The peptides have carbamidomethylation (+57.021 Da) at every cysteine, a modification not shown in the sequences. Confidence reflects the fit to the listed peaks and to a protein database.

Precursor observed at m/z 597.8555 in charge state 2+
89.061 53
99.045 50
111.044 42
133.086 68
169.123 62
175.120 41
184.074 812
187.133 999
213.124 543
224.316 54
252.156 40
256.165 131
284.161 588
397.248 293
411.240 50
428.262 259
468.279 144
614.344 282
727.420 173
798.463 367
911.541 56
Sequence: [Formyl]-IAAIALWPVGR
Probability correct: 90%
Next best: none
PTMs: formylation on the N-terminus | Monoisotopic mass: 1193.6921 Da | Mass error: +3.7 ppm | Matched intensity: 57% | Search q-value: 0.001 | Measured neutral mass: 1193.696 Da | Residues whose order the peaks leave open: I1-A2, P8-G10
Assigned peaks: {"175.120": "y1", "428.262": "y4", "614.344": "y5", "727.420": "y6", "798.463": "y7", "911.541": "y8", "213.124": "b2", "284.161": "b3", "397.248": "b4", "468.279": "b5", "411.240": "y4-NH3", "256.165": "a3"}

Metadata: Enzymatic digestion was performed using trypsin. Fragmentation was carried out by HCD.